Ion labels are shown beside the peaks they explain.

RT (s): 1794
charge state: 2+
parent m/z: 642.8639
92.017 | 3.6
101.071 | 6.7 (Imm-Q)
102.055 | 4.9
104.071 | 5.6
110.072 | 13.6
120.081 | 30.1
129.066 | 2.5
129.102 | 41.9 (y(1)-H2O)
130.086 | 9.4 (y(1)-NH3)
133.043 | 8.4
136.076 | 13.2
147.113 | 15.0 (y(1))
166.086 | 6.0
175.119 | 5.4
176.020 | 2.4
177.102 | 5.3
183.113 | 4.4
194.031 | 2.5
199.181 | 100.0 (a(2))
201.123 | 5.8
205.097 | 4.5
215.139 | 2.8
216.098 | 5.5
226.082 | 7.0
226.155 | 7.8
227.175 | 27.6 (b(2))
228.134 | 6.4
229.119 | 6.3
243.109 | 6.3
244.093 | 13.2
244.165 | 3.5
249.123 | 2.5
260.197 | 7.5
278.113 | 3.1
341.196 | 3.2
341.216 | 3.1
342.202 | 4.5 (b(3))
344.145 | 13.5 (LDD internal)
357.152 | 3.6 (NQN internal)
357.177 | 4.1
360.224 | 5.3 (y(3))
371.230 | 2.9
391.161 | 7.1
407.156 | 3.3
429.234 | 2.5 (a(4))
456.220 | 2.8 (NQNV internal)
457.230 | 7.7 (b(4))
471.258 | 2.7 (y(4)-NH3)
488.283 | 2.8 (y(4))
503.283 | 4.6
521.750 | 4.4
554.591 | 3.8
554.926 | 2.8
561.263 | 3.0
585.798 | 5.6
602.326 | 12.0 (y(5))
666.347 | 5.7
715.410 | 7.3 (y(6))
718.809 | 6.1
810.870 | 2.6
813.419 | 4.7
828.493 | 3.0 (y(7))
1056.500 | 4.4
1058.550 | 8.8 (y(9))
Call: LLDDLINQNVK, confident, 99%
Molecular formula: C56H97N15O19; Calculated mass: 1283.7085 Da; Precursor mass error: +3.7 ppm; Intensity explained: 51%; Backbone bonds with an ion: 8 of 10; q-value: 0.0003; Protein: ATP-dependent zinc metalloprotease FtsH (ftsH, A0AAW4ADW0); Position in protein: 81-91; Order not fixed by the main ion series: N9-V10
Apparently also in the isolation window: ILNEFYNELK (2+, m/z 641.84): 260.197 -> y(2), 341.216 -> b(3), 503.283 -> y(4), 666.347 -> y(5), 813.419 -> y(6), 1056.500 -> y(8)

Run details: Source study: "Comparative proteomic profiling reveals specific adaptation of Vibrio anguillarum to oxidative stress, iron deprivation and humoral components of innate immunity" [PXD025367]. The sample was obtained from Vibrio anguillarum. enzyme=trypsin. The fragmentation method was HCD, and the measurements were made on Q Exactive.